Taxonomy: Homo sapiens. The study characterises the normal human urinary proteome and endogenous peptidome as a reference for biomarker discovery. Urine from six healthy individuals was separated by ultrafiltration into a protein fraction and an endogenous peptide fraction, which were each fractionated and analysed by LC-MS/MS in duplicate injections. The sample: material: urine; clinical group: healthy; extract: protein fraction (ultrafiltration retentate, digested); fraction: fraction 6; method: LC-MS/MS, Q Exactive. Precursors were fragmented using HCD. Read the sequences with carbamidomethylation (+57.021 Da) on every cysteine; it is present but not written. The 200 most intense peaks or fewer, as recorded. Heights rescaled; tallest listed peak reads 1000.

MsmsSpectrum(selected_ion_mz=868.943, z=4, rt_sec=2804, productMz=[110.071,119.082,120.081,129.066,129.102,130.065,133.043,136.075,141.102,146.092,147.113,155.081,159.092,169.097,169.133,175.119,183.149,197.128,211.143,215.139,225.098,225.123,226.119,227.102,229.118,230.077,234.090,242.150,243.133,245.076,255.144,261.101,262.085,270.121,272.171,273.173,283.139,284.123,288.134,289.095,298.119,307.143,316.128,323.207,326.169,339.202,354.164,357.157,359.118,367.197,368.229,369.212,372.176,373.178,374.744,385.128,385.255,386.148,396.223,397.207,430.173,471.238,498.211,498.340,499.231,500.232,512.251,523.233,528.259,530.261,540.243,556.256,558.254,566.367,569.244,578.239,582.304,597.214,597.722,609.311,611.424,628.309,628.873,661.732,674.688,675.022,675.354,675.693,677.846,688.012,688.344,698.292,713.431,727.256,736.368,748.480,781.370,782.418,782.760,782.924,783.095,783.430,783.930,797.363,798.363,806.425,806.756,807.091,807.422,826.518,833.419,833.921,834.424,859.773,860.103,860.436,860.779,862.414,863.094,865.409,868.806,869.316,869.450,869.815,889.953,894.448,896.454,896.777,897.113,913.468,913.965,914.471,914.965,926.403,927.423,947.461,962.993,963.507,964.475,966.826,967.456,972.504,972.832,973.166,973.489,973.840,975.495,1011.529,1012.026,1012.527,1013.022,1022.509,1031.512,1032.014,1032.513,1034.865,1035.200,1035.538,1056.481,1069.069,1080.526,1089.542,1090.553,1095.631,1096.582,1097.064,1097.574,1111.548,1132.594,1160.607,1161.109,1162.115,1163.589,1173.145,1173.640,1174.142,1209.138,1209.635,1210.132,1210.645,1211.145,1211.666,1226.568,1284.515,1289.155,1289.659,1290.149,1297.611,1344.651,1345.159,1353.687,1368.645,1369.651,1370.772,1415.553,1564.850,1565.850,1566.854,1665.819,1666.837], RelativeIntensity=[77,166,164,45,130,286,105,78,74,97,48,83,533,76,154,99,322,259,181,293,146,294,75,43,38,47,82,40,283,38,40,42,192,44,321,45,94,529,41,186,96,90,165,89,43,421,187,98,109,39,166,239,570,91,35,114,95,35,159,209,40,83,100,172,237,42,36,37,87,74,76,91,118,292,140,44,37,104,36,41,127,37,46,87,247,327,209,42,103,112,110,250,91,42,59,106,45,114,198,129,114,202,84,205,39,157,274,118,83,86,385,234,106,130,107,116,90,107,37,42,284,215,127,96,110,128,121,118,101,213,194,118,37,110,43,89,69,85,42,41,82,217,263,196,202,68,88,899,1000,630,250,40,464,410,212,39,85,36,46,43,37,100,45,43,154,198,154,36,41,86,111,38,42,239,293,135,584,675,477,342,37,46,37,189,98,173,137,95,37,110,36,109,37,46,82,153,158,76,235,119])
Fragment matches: 175.119 y1 +R | 272.171 y2 +P | 385.255 y3 +I | 498.340 y4 +L | 611.424 y5 +L | 748.480 y6 +H | 374.744 y6 2+ | 1095.631 y9 +FAE | 1564.850 y13 | 782.924 y13 2+ | 913.468 y15 2+ +CT | 609.311 y15 3+ | 962.993 y16 2+ +V | 1011.529 y17 2+ +P | 674.688 y17 3+ | 1096.582 y19 2+ +GL | 1160.607 y21 2+ +GA | 1209.138 y22 2+ +P | 806.425 y22 3+ | 1289.155 y23 2+ +C | 859.773 y23 3+ | 972.504 y26 3+ +PIQ | 243.133 b2 +EL | 372.176 b3 +E | 558.254 b4 +W | 896.454 b7 +PIQ | 1056.481 b8 +C | 255.144 y2-NH3 | 368.229 y3-NH3 | 1344.651 y24-NH3 2+ | 225.123 b2-H2O | 354.164 b3-H2O | 540.243 b4-H2O | 215.139 a2 | 530.261 a4 | 226.119 internal-PGA | 242.150 internal-AGL | 283.139 internal-PGAG | 339.202 internal-PIQ | 357.157 internal-PVC | 386.148 internal-QCP | 396.223 internal-PGAGL | 499.231 internal-PIQC | 110.071 immonium H | 120.081 immonium F | 133.043 immonium C(cam) | 159.092 immonium W | 273.173 y2 isotope | 373.178 b3 isotope | 500.232 internal-PIQC isotope | 675.022 y17 3+ isotope | 675.354 y17 3+ 2nd isotope | 675.693 y17 3+ 3rd isotope | 783.430 y13 2+ isotope | 783.930 y13 2+ 2nd isotope | 806.756 y22 3+ isotope | 807.091 y22 3+ 2nd isotope | 807.422 y22 3+ 3rd isotope | 860.103 y23 3+ isotope | 860.436 y23 3+ 2nd isotope | 913.965 y15 2+ isotope | 914.471 y15 2+ 2nd isotope | 914.965 y15 2+ 3rd isotope | 972.832 y26 3+ isotope | 973.166 y26 3+ 2nd isotope | 1012.026 y17 2+ isotope | 1012.527 y17 2+ 2nd isotope | 1013.022 y17 2+ 3rd isotope | 1161.109 y21 2+ isotope | 1209.635 y22 2+ isotope | 1210.132 y22 2+ 2nd isotope | 1289.659 y23 2+ isotope | 1345.159 y24-NH3 2+ isotope | 1565.850 y13 isotope | 1566.854 y13 2nd isotope
Proposed sequence: ELEWPIQCPGAGLPVCTPEKDFAEHLLIPR
Probability correct: 0.99
Theoretical neutral mass: 3471.7319 Da
Intensity explained: 50%
Source protein: Vitamin K-dependent protein Z (PROZ, P22891)
Location: 266-295
Species: Homo sapiens
Order not shown by the fragments: E1-L2, P5-Q7, G10-A11, G12-L13, C16-T17, P18-D21, F22-E24